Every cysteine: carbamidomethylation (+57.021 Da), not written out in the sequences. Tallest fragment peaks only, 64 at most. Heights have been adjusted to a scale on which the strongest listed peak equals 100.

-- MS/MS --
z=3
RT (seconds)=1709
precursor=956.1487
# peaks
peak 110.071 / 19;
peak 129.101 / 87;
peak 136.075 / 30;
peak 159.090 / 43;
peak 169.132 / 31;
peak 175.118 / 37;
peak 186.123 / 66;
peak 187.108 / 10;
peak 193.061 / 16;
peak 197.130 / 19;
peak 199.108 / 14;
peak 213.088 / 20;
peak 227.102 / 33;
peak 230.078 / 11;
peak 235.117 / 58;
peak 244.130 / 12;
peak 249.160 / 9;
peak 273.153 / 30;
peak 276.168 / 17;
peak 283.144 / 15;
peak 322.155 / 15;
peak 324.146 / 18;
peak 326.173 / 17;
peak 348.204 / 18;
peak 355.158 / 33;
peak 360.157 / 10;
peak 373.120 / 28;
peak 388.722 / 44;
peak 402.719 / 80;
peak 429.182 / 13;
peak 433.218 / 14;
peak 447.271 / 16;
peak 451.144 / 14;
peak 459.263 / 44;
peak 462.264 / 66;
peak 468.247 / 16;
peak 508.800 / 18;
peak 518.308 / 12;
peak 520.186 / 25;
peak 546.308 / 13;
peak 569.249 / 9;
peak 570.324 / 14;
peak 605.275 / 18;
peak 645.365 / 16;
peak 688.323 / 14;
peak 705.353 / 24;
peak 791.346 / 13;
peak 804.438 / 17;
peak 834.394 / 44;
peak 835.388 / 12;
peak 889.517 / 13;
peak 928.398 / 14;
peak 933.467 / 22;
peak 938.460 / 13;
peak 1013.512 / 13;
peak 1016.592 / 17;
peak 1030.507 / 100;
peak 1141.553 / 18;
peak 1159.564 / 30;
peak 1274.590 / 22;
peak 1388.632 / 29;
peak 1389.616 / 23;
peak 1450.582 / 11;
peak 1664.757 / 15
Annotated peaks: 175.118 = y1 +R, 276.168 = y2 +T, 462.264 = y4 +SV, 705.353 = y6 +QD, 834.394 = y7 +E, 933.467 = y8 +V, 1030.507 = y9 +P, 1159.564 = y10 +E, 1274.590 = y11 +D, 1388.632 = y12 +N, 1664.757 = y14 +YL, 187.108 = b2 +VS, 244.130 = b3 +G, 570.324 = b6 +KPT, 804.438 = b8 +PH, 402.719 = b8 2+, 459.263 = b9 2+ +L, 1016.592 = b10 +V, 508.800 = b10 2+, 688.323 = y6-NH3, 1141.553 = y10-H2O, 169.132 = internal-PV-CO, 186.123 = internal-GK, 197.130 = internal-PV, 199.108 = internal-PT, 227.102 = internal-EP, 230.078 = internal-ND, 235.117 = internal-PH, 273.153 = internal-SGK, 326.173 = internal-EPV, 348.204 = internal-PHL, 433.218 = internal-PTPH, 447.271 = internal-PHLV, 546.308 = internal-PTPHL, 110.071 = imm(H), 136.075 = imm(Y), 159.090 = imm(W)
Rank 1: VSGKPTPHLVWYLNDEPVEQDSVTR, 99%
Formula: C128H196N34O41
Precursor error: -1.9 ppm
Backbone bonds with an ion: 17 of 24
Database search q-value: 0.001
Protein match: Titin (CLF_107077, G7YG49)
Order not shown by the fragments: V1-S2, K4-T6, P7-H8, Y12-L13, Q20-D21, S22-V23

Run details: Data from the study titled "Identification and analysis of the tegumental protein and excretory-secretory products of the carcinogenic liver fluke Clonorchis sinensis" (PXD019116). Species listed for the study: Rattus norvegicus and Clonorchis sinensis. Experimental condition: time: adult stage. The proteins had been digested by trypsin. Tandem mass spectra were obtained on LTQ Orbitrap Elite.